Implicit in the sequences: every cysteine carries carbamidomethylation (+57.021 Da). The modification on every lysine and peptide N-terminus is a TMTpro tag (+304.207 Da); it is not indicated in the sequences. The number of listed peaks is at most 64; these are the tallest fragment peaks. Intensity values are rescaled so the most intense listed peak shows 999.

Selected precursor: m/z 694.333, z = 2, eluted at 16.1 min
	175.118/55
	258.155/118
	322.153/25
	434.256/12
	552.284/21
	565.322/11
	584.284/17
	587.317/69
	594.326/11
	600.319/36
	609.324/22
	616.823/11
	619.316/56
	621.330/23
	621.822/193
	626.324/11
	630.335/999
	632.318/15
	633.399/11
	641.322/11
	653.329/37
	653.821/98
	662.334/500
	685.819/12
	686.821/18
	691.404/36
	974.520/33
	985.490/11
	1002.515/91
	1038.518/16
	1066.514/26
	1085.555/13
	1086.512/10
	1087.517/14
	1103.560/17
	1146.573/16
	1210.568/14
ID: EREM(ox)AEM(ox)R - very likely
Calculated monoisotopic mass: 1386.6556 Da
Matched intensity: 33%
Cleavages seen: 3 of 7
Source protein: Prelamin-A/C (LMNA, P02545)
Position in protein: 342-349
Species: Homo sapiens
Fragment annotation: 175.118 y(1) | 258.155 y(2)-CH4SO | 322.153 y(2) | 434.256 b(1) | 662.334 p-CH4SO²⁺ | 685.819 p-NH3²⁺ | 691.404 a(3) | 1002.515 b(6)-CH4SO | 1038.518 a(6) | 1066.514 b(6)

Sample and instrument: organism=Homo sapiens. Proteins were cut into peptides with trypsin. The peptide ions were fragmented by HCD; the mass spectrometer was Orbitrap Exploris 480.